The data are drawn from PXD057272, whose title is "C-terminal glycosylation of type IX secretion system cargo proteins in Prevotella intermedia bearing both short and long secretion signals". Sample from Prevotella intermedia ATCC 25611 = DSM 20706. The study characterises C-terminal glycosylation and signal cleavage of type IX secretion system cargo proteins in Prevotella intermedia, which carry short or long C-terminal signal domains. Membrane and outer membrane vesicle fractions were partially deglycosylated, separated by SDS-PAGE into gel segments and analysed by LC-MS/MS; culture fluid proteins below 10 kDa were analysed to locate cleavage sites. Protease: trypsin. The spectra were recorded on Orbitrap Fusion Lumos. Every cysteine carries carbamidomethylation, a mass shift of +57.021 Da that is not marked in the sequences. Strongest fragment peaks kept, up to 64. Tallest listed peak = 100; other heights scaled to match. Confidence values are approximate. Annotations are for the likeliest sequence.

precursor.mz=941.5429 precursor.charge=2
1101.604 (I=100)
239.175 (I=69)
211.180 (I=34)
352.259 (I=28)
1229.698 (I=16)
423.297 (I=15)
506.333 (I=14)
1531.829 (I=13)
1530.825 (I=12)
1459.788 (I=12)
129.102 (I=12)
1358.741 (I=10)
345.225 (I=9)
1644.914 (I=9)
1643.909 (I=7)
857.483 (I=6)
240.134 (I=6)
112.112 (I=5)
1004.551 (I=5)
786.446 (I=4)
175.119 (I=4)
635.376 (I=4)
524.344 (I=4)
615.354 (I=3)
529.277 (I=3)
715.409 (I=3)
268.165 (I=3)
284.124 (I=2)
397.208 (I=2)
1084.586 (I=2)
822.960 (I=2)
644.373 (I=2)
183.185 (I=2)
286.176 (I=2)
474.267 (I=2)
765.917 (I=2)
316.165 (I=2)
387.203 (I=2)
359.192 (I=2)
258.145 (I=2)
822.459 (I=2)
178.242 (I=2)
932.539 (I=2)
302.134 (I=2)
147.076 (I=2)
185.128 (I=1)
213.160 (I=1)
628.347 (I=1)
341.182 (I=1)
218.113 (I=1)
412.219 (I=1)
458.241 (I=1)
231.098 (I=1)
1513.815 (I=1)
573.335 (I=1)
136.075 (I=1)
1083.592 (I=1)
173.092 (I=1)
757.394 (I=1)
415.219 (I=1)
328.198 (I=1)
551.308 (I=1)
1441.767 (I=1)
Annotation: {"y1 +R": 175.12, "y3 +GI": 345.23, "y4 +E": 474.27, "y5 +V": 573.34, "y6 +A": 644.37, "y7 +A": 715.41, "y8 +A": 786.45, "y9 +A": 857.48, "y10 +F": 1004.55, "y11 +P": 1101.60, "y11^2": 551.31, "y12 +K": 1229.70, "y12^2": 615.35, "y13 +E": 1358.74, "y14 +T": 1459.79, "y15 +A": 1530.83, "y15^2": 765.92, "y16 +I": 1643.91, "y16^2": 822.46, "b2 +(+26)-VL": 239.18, "b3 +I": 352.26, "b4 +A": 423.30, "b5 +T": 524.34, "y3-NH3": 328.20, "y11-H2O": 1083.59, "y11-NH3": 1084.59, "y14-H2O": 1441.77, "b5-H2O": 506.33, "b6-H2O": 635.38, "a2": 211.18, "parent-H2O^2": 932.54, "int(AT)": 173.09, "int(IA)": 185.13, "int(TE)": 231.10, "int(EK-H2O)": 240.13, "int(EK)": 258.15, "int(IAT-H2O)": 268.17, "int(ATE-H2O)": 284.12, "int(IAT)": 286.18, "int(ATE)": 302.13, "int(PFA)": 316.17, "int(TEK-H2O)": 341.18, "int(TEK)": 359.19, "int(PFAA)": 387.20, "int(IATE)": 415.22, "int(PFAAA)": 458.24, "int(PFAAAA)": 529.28, "y16^2 iso1": 822.96, "y15 iso1": 1531.83, "y16 iso1": 1644.91}
Best candidate: (+26)-VLIATEKPFAAAAVEGIR
P(correct): 90%
Next best: n/a
Calculated mass: 1881.0724 Da | Bonds covered: 15 of 17 | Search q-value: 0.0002 | Order not shown by the fragments: V1-L2, G16-I17